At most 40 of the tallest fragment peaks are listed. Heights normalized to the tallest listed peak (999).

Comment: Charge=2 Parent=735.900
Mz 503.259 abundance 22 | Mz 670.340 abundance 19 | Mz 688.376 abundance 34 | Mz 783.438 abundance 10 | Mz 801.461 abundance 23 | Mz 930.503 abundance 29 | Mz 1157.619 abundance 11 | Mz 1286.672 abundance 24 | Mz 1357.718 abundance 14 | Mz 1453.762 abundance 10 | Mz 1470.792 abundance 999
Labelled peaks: y5 503.259 | y7 +GK 688.376 | y8 +L 801.461 | y9 +E 930.503 | y11 +NI 1157.619 | y12 +E 1286.672 | y13 +A 1357.718 | b6 670.340 | p 1470.792
Leading candidate: IAENIELGKPGSSR
How sure: 99%
Not ruled out: -
Modifications: none | Calculated mass: 1469.7838 Da | Intensity explained: 98% | Cleavage: one end was not made by the enzyme | Order taken from the database: N4-I5, G8-K9, P10-R14

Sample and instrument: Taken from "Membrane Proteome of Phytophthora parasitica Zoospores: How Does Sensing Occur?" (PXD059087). Taxonomy: Phytophthora nicotianae. Sample details: material: zoospore flagella membrane fraction; time: zoospore stage; medium: V8 liquid medium, then 2% water agar for 7 days, zoospores released in water; extract: membrane-enriched (Mem-PER), SDS-PAGE gel band in-gel tryptic digest. Protease for the digest: trypsin. MS used: timsTOF Pro.